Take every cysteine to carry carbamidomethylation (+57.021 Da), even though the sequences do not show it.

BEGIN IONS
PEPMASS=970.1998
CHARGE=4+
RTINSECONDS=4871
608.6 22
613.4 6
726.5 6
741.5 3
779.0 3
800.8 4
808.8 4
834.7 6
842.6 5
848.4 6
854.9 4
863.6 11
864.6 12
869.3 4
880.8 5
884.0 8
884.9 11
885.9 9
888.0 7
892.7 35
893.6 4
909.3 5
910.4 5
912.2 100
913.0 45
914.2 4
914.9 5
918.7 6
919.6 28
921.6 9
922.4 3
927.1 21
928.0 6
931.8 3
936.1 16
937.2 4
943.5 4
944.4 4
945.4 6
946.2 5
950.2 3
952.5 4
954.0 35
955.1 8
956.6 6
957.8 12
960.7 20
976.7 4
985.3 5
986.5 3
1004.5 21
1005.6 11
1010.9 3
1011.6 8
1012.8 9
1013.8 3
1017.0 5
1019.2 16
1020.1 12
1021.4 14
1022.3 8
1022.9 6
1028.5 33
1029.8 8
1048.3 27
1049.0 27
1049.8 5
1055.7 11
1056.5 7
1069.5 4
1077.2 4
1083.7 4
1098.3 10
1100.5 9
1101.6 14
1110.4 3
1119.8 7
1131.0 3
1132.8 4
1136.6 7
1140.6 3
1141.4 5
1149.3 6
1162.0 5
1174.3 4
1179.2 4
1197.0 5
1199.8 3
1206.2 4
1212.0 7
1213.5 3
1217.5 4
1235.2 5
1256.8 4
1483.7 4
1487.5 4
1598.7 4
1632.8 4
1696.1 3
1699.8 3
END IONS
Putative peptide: DLDENEVERPEEE(me)NASANPPSGIEEEAAENGVAKPK
How sure: speculative, 15%
Alternatives: DLDENEVERPE(me)EENASANPPSGIEEEAAENGVAKPK (speculative, 10%); DLDENEVERPEE(me)ENASANPPSGIEEEAAENGVAKPK (speculative, 10%); other (fair, 65%)
Same sequence; the site is what is uncertain.
Measured neutral mass: 3876.770 Da
Explained peaks (top candidate): 608.6 (y18³⁺); 842.6 (y8); 863.6 (y17²⁺); 892.7 (b15²⁺); 912.2 (y18²⁺); 927.1 (y27³⁺ or b16-H2O²⁺); 936.1 (b16²⁺); 944.4 (b8); 1004.5 (y20²⁺); 1028.5 (b18²⁺); 1048.3 (y21²⁺); 1100.5 (b9); 1140.6 (y23²⁺); 1598.7 (b13)

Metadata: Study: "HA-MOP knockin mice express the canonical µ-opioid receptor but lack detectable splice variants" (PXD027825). The sample was taken from Mus musculus. The sample: material: brain HA immunoprecipitate, HA-MOP gel band; genotype: HA-MOP knock-in (HA-tagged Oprm1); treatment: fentanyl; dose: 300 µg/kg i.p; time: 15 min; extract: anti-HA immunoprecipitation, in-gel tryptic digest. Digestion enzyme: trypsin. Mass spectrometer: LTQ Orbitrap Velos. Fragmentation method: CID. The fragment scans are low resolution (about ±0.5 m/z).